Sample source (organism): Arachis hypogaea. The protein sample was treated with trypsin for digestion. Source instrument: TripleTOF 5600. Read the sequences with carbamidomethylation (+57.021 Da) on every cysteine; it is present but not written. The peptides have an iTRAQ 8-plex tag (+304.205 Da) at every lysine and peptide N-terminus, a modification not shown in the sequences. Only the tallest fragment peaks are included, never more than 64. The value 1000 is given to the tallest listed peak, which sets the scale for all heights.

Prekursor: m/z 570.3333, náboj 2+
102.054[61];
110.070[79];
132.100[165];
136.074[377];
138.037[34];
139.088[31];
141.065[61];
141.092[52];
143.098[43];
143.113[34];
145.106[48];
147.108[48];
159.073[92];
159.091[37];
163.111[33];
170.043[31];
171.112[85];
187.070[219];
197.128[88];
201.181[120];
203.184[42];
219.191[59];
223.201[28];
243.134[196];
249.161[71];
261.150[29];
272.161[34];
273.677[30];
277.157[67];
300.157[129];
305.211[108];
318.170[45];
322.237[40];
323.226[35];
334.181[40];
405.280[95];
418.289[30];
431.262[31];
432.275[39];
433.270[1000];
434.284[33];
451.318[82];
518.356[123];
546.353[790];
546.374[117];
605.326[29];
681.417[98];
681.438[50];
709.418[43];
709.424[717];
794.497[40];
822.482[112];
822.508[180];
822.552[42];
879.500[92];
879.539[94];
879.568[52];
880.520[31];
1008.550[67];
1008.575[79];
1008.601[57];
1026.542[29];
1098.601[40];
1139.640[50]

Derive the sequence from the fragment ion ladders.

Precursor neutral mass is 1138.652 Da (m/z 570.3333, charge state 2+).

We read the y series from the C-terminus, starting from water plus a proton (19.018):
y1 132.100: +113.082 = L/I
y2 261.150: +129.050 = E
y3 318.170: +57.020 = G
y4 431.262: +113.092 = L/I
From the final y ion to the full peptide (MH+): 708.40 = an unassigned stretch

We read the b series from the N-terminus, starting from a proton (1.007):
b1 433.270: +432.263 = Q with the terminal +304.21
b2 546.353: +113.083 = L/I
b3 709.418: +163.065 = Y
b4 822.508: +113.090 = L/I
b5 879.539: +57.031 = G
b6 1008.575: +129.036 = E
Step from the last b ion to MH+ less water: 113.07 = L/I

Assigned peptide QIYLGEI, theoretical mass 1138.654 Da. The steps do not tell L from I, so the letters chosen there are not shown by the ladders.

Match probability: 90%
Next best: QLYLGEL (10%)
Peak labels for the first candidate:
132.100: y1
136.074: imm(Y)
171.112: int(LG)
243.134: y2-H2O
249.161: int(IY-CO)
261.150: y2
277.157: int(IY)
300.157: y3-H2O
318.170: y3
334.181: int(YLG)
405.280: a1
431.262: y4
433.270: b1
518.356: a2
546.353: b2
681.417: a3
709.418: b3
822.508: b4
879.539: b5
1008.575: b6